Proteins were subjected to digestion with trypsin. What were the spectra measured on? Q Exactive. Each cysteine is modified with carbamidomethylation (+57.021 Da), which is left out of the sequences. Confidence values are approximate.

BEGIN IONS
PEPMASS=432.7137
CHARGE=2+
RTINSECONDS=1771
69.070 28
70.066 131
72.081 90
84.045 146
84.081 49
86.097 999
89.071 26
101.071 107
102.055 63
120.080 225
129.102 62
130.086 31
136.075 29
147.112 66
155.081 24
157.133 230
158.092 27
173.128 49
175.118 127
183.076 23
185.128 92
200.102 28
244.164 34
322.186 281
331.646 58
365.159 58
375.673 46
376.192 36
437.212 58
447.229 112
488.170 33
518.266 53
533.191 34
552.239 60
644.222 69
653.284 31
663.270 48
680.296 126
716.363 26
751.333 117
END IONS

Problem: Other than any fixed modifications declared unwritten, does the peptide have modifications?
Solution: No, none to report.

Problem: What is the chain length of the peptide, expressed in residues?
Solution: 7 amino acid residues.

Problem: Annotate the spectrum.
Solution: 175.118 = y1 +R, 322.186 = y2 +F, 437.212 = y3 +D, 552.239 = y4 +D, 680.296 = y5 +Q, 751.333 = y6 +A, 185.128 = b2 +LA, 158.092 = y1-NH3, 663.270 = y5-NH3, 331.646 = y5-H2O(2+), 157.133 = a2, 200.102 = AQ internal, 84.045 = Imm-Q-NH3, 86.097 = Imm-L/I, 101.071 = Imm-Q, 120.080 = Imm-F

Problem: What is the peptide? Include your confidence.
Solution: LAQDDFR
Match probability: 99%

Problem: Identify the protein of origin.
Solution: Keratin, type I cytoskeletal 13-like (LOC115576003, A0A671WE89), residues 181 to 187.

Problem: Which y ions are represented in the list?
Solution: y1, y2, y3, y4, y5 and y6.